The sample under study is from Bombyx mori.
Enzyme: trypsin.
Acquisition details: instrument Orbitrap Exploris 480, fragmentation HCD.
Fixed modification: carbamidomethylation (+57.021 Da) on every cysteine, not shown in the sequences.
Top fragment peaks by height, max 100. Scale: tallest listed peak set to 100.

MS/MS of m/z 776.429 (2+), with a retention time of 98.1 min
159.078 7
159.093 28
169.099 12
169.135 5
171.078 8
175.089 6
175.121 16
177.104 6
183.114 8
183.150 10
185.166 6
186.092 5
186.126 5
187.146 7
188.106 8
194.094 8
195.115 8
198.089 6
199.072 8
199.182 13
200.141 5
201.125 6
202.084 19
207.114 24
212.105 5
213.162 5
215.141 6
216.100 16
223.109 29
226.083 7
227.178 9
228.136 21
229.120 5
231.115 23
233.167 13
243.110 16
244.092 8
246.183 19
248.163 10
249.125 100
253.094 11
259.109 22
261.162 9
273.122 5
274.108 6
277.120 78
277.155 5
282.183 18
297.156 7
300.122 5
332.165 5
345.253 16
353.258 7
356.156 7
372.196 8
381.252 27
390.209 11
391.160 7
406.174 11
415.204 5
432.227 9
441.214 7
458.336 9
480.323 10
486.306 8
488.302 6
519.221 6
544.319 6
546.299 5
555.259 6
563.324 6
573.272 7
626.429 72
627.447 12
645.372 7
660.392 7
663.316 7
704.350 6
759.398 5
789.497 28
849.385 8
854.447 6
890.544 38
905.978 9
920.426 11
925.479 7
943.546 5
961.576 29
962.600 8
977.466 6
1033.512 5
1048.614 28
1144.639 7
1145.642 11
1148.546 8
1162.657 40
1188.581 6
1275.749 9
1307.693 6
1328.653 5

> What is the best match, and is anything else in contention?
EFINSATYPALVVK 99%

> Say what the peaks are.
159.08	int SA
169.10	int PA
185.17	int LV-CO
200.14	int IN-CO
202.08	int NS
213.16	int LV
228.14	int IN
233.17	int FI-CO
246.18	y2
249.13	a2
259.11	b2-H2O
261.16	int FI
273.12	int NSA
277.12	b2
282.18	int PAL
332.17	int YPA
345.25	y3
372.20	b3-H2O
381.25	int PALV
390.21	b3
458.34	y4
480.32	int PALVV
573.27	b5-H2O
626.43	y6
789.50	y7
890.54	y8
961.58	y9
1048.61	y10
1144.64	y11-H2O
1145.64	y11-NH3
1162.66	y11
1275.75	y12
Likely also present: NEFQPIGGPIKDIAWSADSQR [z=3] - y1 175.12, b4 519.22, y6 663.32, y8 920.43, y9 1033.51, y10 1148.55